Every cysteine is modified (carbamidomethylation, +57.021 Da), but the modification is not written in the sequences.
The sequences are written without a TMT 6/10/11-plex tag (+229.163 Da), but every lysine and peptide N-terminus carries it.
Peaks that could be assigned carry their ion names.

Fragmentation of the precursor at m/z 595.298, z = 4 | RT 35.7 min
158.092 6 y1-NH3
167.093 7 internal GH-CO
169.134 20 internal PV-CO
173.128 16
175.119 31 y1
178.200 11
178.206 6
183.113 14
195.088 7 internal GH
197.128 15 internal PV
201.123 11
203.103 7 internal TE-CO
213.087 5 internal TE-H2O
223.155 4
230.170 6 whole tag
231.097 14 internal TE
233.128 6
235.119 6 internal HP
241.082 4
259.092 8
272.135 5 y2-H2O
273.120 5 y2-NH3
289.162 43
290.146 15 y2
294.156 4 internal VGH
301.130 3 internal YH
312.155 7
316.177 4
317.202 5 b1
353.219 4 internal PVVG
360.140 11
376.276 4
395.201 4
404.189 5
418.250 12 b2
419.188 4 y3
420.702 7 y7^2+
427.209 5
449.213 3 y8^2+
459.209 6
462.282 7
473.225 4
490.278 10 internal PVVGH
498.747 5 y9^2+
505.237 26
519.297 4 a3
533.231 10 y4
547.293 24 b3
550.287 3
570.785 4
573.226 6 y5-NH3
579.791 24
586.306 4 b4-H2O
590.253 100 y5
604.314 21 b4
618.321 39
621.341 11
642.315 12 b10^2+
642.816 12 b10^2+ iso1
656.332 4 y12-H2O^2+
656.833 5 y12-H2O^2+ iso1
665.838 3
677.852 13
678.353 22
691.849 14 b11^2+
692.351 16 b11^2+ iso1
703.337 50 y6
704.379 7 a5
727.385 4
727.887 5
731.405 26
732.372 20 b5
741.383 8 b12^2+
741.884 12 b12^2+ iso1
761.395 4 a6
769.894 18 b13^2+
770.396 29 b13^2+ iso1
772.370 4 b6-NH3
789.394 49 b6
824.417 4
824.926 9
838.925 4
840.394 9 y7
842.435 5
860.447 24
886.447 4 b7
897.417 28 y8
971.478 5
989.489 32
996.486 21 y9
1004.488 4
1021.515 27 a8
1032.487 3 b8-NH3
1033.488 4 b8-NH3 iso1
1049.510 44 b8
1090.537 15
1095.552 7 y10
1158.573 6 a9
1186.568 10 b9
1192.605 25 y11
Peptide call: STEGQGPYHPVVGHIGNEDR
Assignment confidence: very high
Runners-up: none
Modified residues: only the fixed ones; Molecular formula: C99[13C]4H157N30[15N]O34; Calculated monoisotopic mass: 2377.1614 Da; Explained intensity: 64%; Cleavages seen: 19 of 19; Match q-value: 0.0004; Protein: Cordon-bleu protein-like 1 (Cobll1, Q3UMF0); Position in protein: 563-582; Species: Mus musculus; Order not shown by the fragments: none

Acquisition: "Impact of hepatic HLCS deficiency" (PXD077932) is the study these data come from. Biological source: Mus musculus. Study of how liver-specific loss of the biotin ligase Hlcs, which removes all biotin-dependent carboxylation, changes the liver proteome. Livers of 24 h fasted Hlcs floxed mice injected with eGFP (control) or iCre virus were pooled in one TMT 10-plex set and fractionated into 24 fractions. Sample details: run type: fraction series; material: liver; genotype: Hlcs floxed; time: 24 h fasted; tmt mix: eGFP-injected control and iCre-injected Hlcs liver knockout; fraction: 21. Protease: trypsin. Note that the data were acquired on Orbitrap Fusion Lumos with HCD fragmentation.